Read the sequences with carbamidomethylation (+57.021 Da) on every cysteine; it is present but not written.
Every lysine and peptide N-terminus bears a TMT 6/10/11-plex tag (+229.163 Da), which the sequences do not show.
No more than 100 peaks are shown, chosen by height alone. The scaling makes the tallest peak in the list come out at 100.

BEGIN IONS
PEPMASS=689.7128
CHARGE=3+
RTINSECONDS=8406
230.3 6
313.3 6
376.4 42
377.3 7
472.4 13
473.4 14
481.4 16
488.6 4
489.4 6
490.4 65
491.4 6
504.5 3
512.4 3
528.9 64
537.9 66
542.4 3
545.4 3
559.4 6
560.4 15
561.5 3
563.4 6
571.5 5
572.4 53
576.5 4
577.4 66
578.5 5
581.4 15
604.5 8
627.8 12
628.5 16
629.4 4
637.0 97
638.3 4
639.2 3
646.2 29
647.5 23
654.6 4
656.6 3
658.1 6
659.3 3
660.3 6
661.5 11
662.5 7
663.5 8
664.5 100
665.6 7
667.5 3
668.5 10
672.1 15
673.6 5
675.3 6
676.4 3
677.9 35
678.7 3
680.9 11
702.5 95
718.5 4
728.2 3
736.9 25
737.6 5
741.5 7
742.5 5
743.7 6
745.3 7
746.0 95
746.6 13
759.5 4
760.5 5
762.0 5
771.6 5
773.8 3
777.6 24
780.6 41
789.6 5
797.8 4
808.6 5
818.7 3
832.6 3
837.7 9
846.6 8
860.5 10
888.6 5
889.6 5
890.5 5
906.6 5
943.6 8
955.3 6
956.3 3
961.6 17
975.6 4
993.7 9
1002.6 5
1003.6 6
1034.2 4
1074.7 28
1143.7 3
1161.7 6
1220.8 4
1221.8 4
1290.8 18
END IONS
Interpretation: VTDSLDTLSEISSNK - 0.99
Elemental formula: C82[13C]8H153N19[15N]2O33
Calculated monoisotopic mass: 2066.1149 Da
Precursor mass error: +0.8 ppm
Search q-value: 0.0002
Organism: Homo sapiens
Residues whose order the peaks leave open: V1-D3, L5-D6
Assigned peaks: 376.4 (y(1)) | 490.4 (y(2)) | 577.4 (y(3)) | 664.5 (y(4)) | 777.6 (y(5)) | 906.6 (y(6)) | 993.7 (y(7)) | 604.5 (y(9) 2+) | 718.5 (y(11) 2+) | 762.0 (y(12) 2+) | 545.4 (b(3)) | 860.5 (b(6)) | 961.6 (b(7)) | 481.4 (b(7) 2+) | 1074.7 (b(8)) | 537.9 (b(8) 2+) | 1161.7 (b(9)) | 581.4 (b(9) 2+) | 1290.8 (b(10)) | 646.2 (b(10) 2+) | 702.5 (b(11) 2+) | 746.0 (b(12) 2+) | 789.6 (b(13) 2+) | 846.6 (b(14) 2+) | 473.4 (y(2)-NH3) | 559.4 (y(3)-H2O) | 560.4 (y(3)-NH3) | 647.5 (y(4)-NH3) | 759.5 (y(5)-H2O) | 760.5 (y(5)-NH3) | 888.6 (y(6)-H2O) | 943.6 (b(7)-H2O) | 528.9 (b(8)-H2O 2+) | 1143.7 (b(9)-H2O) | 572.4 (b(9)-H2O 2+) | 637.0 (b(10)-H2O 2+) | 736.9 (b(12)-H2O 2+) | 780.6 (b(13)-H2O 2+) | 837.7 (b(14)-H2O 2+) | 472.4 (y(2)-H2O or b(7)-H2O 2+) | 377.3 (y(1) isotope) | 491.4 (y(2) isotope) | 561.5 (y(3)-NH3 isotope) | 578.5 (y(3) isotope) | 665.6 (y(4) isotope)

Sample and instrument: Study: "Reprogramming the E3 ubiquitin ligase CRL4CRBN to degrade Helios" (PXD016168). Source organism: Homo sapiens. Sample conditions: run type: fraction series; strain: Jurkat; material: cells; health: T-cell acute lymphoblastic leukemia cell line; time: 4 hours; tmt channels: vehicle (DMSO) x3, ALV1 1 µM, ALV2 1 µM; fraction: 18. The protein sample was treated with trypsin for digestion. Mass spectrometer Orbitrap Fusion Lumos, fragmentation CID. Low-resolution MS/MS; allow 0.5 m/z on fragment masses.